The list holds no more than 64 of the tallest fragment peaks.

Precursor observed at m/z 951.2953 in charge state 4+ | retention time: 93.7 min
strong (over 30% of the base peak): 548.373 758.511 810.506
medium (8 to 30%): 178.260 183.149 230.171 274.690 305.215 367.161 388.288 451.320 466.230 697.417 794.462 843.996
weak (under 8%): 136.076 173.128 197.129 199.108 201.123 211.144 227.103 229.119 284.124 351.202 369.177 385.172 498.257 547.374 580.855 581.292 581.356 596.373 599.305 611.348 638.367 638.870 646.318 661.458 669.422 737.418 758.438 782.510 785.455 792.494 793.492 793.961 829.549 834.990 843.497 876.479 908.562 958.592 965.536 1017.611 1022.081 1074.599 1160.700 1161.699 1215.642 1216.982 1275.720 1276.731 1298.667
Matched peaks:
mz,ion
136.076,immonium Y
173.128,internal SL-CO
183.149,internal LP-CO
199.108,internal PT
201.123,internal SL
211.144,internal LP
227.103,internal PE
229.119,internal VE
274.690,y2(2+)
284.124,internal PEG
305.215,whole tag
351.202,internal PPGV
369.177,internal PGVD
385.172,internal PEGT
451.320,y1
466.230,internal PPGVD
498.257,internal PEGTL
548.373,y2
580.855,b8(2+)
581.356,b8(2+)+i
596.373,b2
599.305,internal PEGTLT
638.367,b9(2+)
638.870,b9(2+)+i
661.458,y3
669.422,a3
697.417,b3
737.418,b11(2+)
758.511,y4
782.510,a4
792.494,b4-H2O
793.961,b12(2+)
794.462,b12(2+)+i
810.506,b4
829.549,y5
843.497,b13(2+)
843.996,b13(2+)+i
958.592,y6
965.536,b16-NH3(2+)
1022.081,b17-NH3(2+)
1160.700,b8
1275.720,b9
1276.731,b9+i
Rank 1: [+304.2071]-KYTLPPGVDPTLVSSSLSPEGTLTVEAPLPK[+304.2071]
Reliability: 0.85
Could also be: K[+304.2071]YTLPPGVDPTLVSSSLSPEGTLTVEAPLPK[+304.2071] 0.10
The doubt is over which residue is modified.
Modifications: a TMTpro tag on the N-terminus and a TMTpro tag on K31 | Explained intensity: 78% | Backbone bonds with an ion: 14 of 30 | Protein match: Heat shock protein beta-1 (Hspb1, P14602) | Residues: 145-175 | Taxon: Mus musculus | Order taken from the database: K1-Y2, P5-V8, P10-T11, S14-V25

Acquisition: Species sampled: Mus musculus. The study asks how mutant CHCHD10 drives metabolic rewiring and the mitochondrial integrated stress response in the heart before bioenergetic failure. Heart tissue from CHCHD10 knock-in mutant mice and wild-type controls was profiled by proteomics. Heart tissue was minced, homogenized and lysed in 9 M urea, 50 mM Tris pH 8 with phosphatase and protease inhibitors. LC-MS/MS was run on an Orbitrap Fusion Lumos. The sample: material: heart. Proteins were proteolysed with trypsin. MS instrument: Orbitrap Fusion Lumos | fragmentation: HCD.